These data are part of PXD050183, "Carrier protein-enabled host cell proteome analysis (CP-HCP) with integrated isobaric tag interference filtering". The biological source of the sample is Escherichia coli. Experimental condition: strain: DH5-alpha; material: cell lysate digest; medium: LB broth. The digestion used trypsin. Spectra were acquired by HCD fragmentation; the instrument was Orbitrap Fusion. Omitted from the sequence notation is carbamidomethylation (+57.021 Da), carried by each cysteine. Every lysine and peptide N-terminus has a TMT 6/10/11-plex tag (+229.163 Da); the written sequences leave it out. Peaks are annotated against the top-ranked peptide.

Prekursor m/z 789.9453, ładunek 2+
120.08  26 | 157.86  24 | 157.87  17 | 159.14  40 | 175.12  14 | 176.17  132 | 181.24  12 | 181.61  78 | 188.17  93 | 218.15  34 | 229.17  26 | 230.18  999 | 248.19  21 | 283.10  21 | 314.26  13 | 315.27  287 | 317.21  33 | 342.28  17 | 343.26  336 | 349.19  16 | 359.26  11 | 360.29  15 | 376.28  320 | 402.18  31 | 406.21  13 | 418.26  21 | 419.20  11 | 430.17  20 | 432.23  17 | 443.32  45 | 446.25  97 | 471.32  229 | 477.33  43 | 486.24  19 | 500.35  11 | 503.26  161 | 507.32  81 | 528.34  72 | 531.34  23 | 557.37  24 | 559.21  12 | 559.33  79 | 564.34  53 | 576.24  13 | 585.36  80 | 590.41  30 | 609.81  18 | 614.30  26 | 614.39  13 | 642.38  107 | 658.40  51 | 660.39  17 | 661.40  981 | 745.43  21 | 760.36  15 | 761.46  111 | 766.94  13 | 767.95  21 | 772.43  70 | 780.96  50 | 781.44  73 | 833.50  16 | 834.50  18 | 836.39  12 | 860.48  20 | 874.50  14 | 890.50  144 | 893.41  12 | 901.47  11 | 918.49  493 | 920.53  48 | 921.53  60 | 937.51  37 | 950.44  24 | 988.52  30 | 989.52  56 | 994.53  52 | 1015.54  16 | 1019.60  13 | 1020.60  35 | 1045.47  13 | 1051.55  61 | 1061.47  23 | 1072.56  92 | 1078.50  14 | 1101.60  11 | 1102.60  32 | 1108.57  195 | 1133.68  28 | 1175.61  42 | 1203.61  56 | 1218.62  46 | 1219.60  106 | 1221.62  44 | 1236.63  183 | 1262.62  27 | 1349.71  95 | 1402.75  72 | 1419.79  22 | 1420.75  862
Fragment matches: y_1 +K (376.28) | y_2 +M (507.32) | y_3 +G (564.34) | y_4 +P (661.40) | y_6 +FE (937.51) | y_7 +G (994.53) | y_8 +G (1051.55) | y_9 +G (1108.57) | y_10 +Q (1236.63) | b_1 +I (343.26) | b_2 +Q (471.32) | b_3 +G (528.34) | b_4 +G (585.36) | b_5 +G (642.38) | b_7 +FE (918.49) | b_8 +P (1015.54) | b_9 +G (1072.56) | b_10 +M (1203.61) | y_1-17 (359.26) | y_10-18 (1218.62) | y_10-17 (1219.60) | y_10-18^2 (609.81) | b_6-17 (772.43) | b_7-17 (901.47) | a_1 (315.27) | a_2 (443.32) | a_3 (500.35) | a_4 (557.37) | a_5 (614.39) | a_7 (890.50) | a_10 (1175.61) | parent-17^2 (781.44) | imm F (120.08)
Assignment: IQGGGFEPGMK (firm)
Chemical formula: C65[13C]8H117N15[15N]2O19S | Calculated mass: 1577.8641 Da | Bond coverage: 9 of 10 | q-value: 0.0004 | Source protein: Peptidyl-prolyl cis-trans isomerase B (ppiB, P23869) | Observed mass: 1577.876 Da